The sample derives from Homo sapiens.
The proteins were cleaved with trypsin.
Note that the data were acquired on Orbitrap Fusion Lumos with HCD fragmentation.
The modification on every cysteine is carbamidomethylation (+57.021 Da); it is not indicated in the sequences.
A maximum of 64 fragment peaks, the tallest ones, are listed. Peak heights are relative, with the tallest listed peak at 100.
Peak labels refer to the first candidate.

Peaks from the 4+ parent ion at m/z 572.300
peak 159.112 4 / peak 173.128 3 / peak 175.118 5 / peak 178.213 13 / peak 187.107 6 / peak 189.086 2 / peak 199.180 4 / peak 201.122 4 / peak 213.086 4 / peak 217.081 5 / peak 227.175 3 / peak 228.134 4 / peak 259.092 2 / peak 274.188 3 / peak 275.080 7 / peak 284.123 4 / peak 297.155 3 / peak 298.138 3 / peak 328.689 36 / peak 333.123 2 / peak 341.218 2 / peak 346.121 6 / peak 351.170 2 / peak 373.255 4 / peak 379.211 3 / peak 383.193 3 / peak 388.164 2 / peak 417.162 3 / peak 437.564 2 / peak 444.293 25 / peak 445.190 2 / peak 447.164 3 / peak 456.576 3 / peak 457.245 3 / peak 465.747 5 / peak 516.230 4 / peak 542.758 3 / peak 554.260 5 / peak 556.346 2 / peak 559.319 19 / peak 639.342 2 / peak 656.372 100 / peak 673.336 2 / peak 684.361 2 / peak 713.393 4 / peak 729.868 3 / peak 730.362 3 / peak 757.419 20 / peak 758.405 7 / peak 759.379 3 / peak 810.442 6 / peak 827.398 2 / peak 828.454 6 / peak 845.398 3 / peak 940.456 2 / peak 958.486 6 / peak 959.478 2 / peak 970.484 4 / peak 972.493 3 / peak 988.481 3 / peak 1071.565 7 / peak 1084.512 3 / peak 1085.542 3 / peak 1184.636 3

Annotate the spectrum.
175.118	y1
274.188	y2
373.255	y3
444.293	y4
559.319	y5
656.372	y6
328.689	y6(2+)
757.419	y7
379.211	y7(2+)
828.454	y8
988.481	y9
187.107	b2
445.190	b4
516.230	b5
845.398	b7
958.486	b8
1071.565	b9
1184.636	b10
729.868	b12(2+)
639.342	y6-17
810.442	y8-18
970.484	y9-18
1084.512	y10-18
542.758	y10-18(2+)
1085.542	y19-17(2+)
298.138	b3-18
827.398	b7-18
940.456	b8-18
159.112	a2
173.128	int(SI-28)
189.086	int(SE-28)
199.180	int(IL-28)
201.122	int(SI)
213.086	int(PD)
217.081	int(SE)
227.175	int(IL)
228.134	int(LN)
259.092	int(EE)
275.080	int(NC)
284.123	int(PDA)
333.123	int(CAT)
341.218	int(LLN)
346.121	int(SEE)
383.193	int(PDAV)
388.164	int(LNC)
417.162	int(SEEA)
447.164	int(NCAT)
556.346	int(K[GG]SIL)

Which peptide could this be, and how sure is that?
VSEEAK[GG]SILLNCATPDAVVR
Estimated confidence: confident

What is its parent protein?
E3 ubiquitin-protein ligase RNF213 (RNF213, Q63HN8), residues 3250 to 3269.